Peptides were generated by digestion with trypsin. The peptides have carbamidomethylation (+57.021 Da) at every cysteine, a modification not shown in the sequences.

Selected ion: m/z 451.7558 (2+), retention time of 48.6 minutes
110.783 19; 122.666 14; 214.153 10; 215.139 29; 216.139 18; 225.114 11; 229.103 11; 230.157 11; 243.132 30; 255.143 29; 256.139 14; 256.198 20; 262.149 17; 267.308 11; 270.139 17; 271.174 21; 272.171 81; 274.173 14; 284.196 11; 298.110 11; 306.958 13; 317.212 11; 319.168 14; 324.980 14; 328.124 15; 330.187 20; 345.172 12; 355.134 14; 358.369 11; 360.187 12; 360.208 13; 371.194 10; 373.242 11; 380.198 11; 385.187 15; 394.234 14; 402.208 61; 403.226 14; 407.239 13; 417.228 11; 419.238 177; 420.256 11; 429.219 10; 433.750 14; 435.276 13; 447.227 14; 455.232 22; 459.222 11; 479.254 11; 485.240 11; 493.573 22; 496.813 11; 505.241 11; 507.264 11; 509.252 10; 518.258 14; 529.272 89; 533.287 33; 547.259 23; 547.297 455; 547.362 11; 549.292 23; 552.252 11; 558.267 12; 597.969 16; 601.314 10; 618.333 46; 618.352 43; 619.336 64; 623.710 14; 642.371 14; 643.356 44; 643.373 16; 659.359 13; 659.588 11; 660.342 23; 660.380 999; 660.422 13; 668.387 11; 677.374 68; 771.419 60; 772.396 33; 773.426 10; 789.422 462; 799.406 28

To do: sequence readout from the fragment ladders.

Neutral mass 901.497 Da (precursor m/z 451.7558, 2+).

In the y series, reading runs from the C-terminus and begins at water plus a proton (19.018):
y2 272.171: +253.153 = a gap consistent with P + R
y3 419.238: +147.067 = F
y4 547.297: +128.059 = Q
y5 660.380: +113.083 = L/I
y6 789.422: +129.042 = E
Final y -> MH+: 113.08 = L/I

Together the steps give LELQF[253.153 Da], with each open stretch written as its mass. Mass does not tell L from I, so L stands for either.

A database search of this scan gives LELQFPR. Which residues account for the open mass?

253.153 Da is PR, whose residues add up to 253.154.
The peptide's calculated mass is 901.502 Da.

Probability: 0.99
Fragment annotation: 215.139 [a2] | 243.132 [b2] | 255.143 [y2-NH3] | 272.171 [y2] | 371.194 [int(ELQ)] | 402.208 [y3-NH3] | 419.238 [y3] | 518.258 [int(ELQF)] | 547.297 [y4] | 643.356 [y5-NH3] | 660.380 [y5] | 771.419 [y6-H2O] | 772.396 [y6-NH3] | 789.422 [y6]